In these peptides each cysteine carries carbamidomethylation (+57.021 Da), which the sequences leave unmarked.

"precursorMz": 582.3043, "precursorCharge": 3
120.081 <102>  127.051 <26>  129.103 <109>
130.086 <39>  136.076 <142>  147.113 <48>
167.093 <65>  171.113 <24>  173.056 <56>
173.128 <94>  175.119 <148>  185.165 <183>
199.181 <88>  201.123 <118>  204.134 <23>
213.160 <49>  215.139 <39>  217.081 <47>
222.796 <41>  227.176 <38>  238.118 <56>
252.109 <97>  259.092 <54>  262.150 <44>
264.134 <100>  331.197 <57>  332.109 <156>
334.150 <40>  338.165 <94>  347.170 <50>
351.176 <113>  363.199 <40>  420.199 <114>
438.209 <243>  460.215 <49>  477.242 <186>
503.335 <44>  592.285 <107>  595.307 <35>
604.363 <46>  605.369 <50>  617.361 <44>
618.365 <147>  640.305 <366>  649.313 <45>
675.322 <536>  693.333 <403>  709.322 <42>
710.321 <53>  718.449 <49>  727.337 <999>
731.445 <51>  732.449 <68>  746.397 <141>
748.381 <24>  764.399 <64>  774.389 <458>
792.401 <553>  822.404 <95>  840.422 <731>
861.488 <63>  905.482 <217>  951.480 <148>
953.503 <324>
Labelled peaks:
- 175.119: y1
- 262.150: y2
- 592.285: y5
- 693.333: y6
- 347.170: y6++
- 792.401: y7
- 905.482: y8
- 171.113: b2
- 840.422: b8
- 953.503: b9
- 675.322: y6-H2O
- 338.165: y6-H2O++
- 774.389: y7-H2O
- 822.404: b8-H2O
- 173.128: int VT-CO
- 185.165: int IV-CO
- 199.181: int LL-CO
- 201.123: int VT
- 213.160: int IV
- 227.176: int LL
- 332.109: int EDS
Match: GLLPEDSQIVTWGSSR
Match probability: 55%
Other contenders: GLLPEDSQITVWGSSR 20%
These differ by one swap of neighbours.
Observed mass: 1743.891 Da

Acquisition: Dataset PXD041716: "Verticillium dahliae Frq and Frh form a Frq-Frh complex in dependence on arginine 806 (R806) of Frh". The sample was obtained from Verticillium dahliae JR2. Sample details: strain: JR2; material: mycelium; medium: simulated xylem medium; time: 2 days; extract: GFP pull-down eluate. The proteins had been digested by trypsin. Acquisition instrument: Q Exactive HF. Multiply charged fragments may be listed at their singly charged m/z, since the data were charge-deconvoluted.